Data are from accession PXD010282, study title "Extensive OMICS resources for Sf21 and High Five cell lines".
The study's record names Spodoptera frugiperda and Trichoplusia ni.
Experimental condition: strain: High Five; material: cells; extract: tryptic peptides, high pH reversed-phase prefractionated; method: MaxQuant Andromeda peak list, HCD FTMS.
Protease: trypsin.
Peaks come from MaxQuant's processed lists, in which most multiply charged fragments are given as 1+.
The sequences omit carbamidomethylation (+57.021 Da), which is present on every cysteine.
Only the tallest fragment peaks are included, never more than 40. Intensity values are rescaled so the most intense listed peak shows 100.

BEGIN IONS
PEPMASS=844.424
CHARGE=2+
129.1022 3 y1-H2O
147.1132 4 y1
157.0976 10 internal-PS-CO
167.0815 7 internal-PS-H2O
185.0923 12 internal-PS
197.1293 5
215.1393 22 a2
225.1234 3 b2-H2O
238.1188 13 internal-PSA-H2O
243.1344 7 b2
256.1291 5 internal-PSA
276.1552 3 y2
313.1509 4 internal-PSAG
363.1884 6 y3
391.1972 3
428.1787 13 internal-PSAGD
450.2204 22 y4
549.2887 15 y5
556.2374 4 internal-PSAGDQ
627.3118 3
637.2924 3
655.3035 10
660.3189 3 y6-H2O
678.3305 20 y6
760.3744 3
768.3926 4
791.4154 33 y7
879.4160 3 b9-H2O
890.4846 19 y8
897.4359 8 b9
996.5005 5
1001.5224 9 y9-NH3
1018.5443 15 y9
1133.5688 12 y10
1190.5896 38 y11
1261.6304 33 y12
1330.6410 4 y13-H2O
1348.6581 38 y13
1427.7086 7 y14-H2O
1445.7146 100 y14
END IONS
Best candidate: ELPSAGDQVLEVSSEK, high, 99%
Formula: C71H118N18O29; Backbone bonds with an ion: 14 of 15; Measured neutral mass: 1686.833 Da